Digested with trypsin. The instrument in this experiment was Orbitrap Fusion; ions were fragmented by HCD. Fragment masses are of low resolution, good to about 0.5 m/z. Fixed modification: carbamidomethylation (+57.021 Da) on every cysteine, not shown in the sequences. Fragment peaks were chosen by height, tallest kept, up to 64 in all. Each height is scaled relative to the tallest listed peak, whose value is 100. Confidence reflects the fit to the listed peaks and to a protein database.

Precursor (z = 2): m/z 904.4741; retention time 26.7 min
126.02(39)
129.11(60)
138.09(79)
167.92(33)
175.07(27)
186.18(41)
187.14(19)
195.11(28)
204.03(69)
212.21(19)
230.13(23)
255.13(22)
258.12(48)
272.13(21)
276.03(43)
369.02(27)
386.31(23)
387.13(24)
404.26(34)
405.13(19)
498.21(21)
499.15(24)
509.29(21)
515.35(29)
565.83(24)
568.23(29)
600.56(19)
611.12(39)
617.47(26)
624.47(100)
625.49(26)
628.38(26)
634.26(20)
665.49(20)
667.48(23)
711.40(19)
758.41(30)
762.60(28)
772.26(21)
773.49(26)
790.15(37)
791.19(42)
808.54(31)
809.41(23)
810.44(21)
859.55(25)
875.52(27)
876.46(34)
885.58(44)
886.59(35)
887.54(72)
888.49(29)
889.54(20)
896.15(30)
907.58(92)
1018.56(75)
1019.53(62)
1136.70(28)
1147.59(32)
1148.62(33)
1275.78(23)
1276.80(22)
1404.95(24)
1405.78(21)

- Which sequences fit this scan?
  KFQEQELPPSPPSAPR - 0.99

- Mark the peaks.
  624.47 [y(6)], 1018.56 [y(10)], 1019.53 [y(10) isotope], 258.12 [b(2)-H2O], 885.58 [b(7)-H2O], 276.03 [b(2)], 790.15 [b(6)], 404.26 [b(3)], 1147.59 [y(11)], 808.54 [y(8)], 515.35 [b(4)-H2O], 875.52 [a(7)], 175.07 [y(1)], 625.49 [y(6) isotope], 773.49 [b(6)-NH3], 387.13 [b(3)-NH3], 1404.95 [y(13)], 1275.78 [y(12)], 386.31 [b(3)-H2O], 255.13 [y(2)-NH3], 1276.80 [y(12) isotope], 772.26 [b(6)-H2O], 272.13 [y(2)], 1405.78 [y(13) isotope], 509.29 [y(5)-H2O], 711.40 [y(7)]

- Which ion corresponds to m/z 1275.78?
  The peak at m/z 1275.78 is y(12): the last 12 residues (QELPPSPPSAPR), charge 1+.

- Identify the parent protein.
  RAS related (RRAS, A0A8D0Q972), residues 192 to 207.

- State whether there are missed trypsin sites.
  1, located after K1.